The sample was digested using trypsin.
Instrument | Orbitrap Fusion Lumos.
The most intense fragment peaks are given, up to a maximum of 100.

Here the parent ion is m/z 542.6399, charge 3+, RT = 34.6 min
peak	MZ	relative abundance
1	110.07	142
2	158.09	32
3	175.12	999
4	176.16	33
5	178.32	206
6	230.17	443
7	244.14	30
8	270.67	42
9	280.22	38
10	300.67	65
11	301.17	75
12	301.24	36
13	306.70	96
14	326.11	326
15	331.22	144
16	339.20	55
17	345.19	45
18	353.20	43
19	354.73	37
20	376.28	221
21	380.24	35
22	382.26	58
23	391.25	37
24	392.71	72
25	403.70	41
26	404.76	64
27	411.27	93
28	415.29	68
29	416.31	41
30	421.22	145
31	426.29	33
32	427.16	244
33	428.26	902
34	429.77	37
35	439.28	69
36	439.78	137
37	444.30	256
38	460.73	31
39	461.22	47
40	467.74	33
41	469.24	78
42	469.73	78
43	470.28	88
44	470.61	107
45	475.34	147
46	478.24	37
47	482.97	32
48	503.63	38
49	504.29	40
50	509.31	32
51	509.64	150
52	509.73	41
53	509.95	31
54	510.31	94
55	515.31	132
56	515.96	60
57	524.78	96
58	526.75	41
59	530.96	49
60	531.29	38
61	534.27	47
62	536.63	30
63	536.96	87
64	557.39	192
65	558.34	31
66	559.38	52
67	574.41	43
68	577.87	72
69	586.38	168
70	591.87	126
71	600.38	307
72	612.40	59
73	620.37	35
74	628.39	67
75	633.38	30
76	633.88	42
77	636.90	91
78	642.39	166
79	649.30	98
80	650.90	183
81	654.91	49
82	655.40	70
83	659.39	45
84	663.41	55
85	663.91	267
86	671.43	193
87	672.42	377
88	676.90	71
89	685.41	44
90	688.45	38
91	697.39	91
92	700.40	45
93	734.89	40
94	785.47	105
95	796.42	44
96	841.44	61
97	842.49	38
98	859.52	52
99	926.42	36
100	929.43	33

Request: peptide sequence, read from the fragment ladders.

The precursor at m/z 542.6399 with charge 3+ has a neutral mass of 1624.898 Da.

With water plus a proton (19.018) as the starting point, the y ladder from the C-terminus reads:
y1 175.12: +156.10 = R
y2 326.11: +150.99 = C(+47.98)
y3 427.16: +101.05 = T
y5 841.44: +414.28 = a gap that fits G + K(+229.16) (order open)
Last y ion to whole peptide (MH+): 784.47 = an unresolved gap

Here is the b series, read from the N-terminus and starting from a proton (1.007):
b1 331.22: +330.21 = T with the terminal +229.16
b2 444.30: +113.08 = L/I
b3 557.39: +113.09 = L/I
b4 671.43: +114.04 = N
b5 785.47: +114.04 = N
b6 842.49: +57.02 = G

Between the cleavages of b 842.49 and y 427.16, by the precursor mass: 357.26 = K(+229.16)

The peptide assignment is [TMT6plex]-TILNNGK[TMT6plex]TC[Trioxidation]R, for which the calculated mass is 1624.897 Da. Telling L from I takes more than these masses.

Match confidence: probable, 90%
Fragment annotation:
158.09,y1-NH3
175.12,y1
230.17,intact tag
326.11,y2
331.22,b1
392.71,y4++
416.31,a2
421.22,y5++
426.29,b2-H2O
427.16,y3
444.30,b2
469.24,y6-H2O++
469.73,y6-NH3++
478.24,y6++
526.75,y7-NH3++
536.63,prec-H2O+++
536.96,prec-NH3+++
557.39,b3
591.87,b7-NH3++
600.38,b7++
642.39,b8-NH3++
650.90,b8++
671.43,b4
785.47,b5
841.44,y5
842.49,b6